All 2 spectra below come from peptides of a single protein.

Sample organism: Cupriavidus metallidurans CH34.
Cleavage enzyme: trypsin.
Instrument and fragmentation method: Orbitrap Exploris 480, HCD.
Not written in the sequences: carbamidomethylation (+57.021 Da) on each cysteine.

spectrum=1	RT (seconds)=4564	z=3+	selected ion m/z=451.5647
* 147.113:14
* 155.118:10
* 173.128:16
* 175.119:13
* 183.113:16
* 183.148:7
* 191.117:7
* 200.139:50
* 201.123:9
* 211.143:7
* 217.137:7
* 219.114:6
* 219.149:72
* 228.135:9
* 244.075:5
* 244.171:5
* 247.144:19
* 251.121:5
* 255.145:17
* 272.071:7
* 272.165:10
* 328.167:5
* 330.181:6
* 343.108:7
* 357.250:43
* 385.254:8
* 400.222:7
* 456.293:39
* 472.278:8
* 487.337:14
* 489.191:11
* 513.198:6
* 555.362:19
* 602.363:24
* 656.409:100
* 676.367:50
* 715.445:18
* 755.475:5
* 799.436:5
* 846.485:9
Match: QCAFMLDALKR
ID confidence: secure
Alternatives: none in contention
Assigned peaks: 175.119: y1 +R, 487.337: y4 +ALK, 244.171: y4 2+, 602.363: y5 +D, 715.445: y6 +L, 846.485: y7 +M, 200.139: y3-NH3 2+, 272.071: b2-NH3, 343.108: b3-NH3, 489.191: b4-H2O
Probably mixed in: FVTVALPR, charge 2, m/z 451.78; its peaks: 247.144: b2, 385.254: y3, 456.293: y4, 555.362: y5, 656.409: y6, 755.475: y7

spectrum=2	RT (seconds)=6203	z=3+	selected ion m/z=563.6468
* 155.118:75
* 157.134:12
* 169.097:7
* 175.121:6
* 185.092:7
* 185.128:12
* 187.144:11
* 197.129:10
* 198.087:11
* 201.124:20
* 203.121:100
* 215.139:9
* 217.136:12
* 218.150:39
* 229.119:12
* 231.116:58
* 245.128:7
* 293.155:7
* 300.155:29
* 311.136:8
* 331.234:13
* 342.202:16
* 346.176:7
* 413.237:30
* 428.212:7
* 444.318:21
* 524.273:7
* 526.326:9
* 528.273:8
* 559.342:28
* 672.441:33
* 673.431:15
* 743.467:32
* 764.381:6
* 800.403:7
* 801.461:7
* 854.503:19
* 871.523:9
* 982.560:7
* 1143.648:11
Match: VMITTGSQQALDLIAK
ID confidence: secure
Alternatives: none in contention
Assigned peaks: 218.150: y2 +AK, 331.234: y3 +I, 444.318: y4 +L, 559.342: y5 +D, 743.467: y7 +AL, 871.523: y8 +Q, 1143.648: y11 +GSQ, 231.116: b2 +VM, 201.124: y2-NH3, 854.503: y8-NH3, 982.560: y9-NH3, 800.403: b8-H2O, 203.121: a2, 157.134: AL-CO internal, 185.128: AL internal, 187.144: IT-CO internal, 197.129: IT-H2O internal, 215.139: IT internal, 229.119: LD internal, 300.155: ALD internal, 342.202: LDL internal, 413.237: ALDL internal, 428.212: QALD internal

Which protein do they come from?
Aminotransferase family protein (Rmet_2513, Q1LKD6).

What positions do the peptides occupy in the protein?
VMITTGSQQALDLIAK (98-113), QCAFMLDALKR (300-310).

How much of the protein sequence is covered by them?
The sequence coverage is 27 of 404 residues, equal to 7%.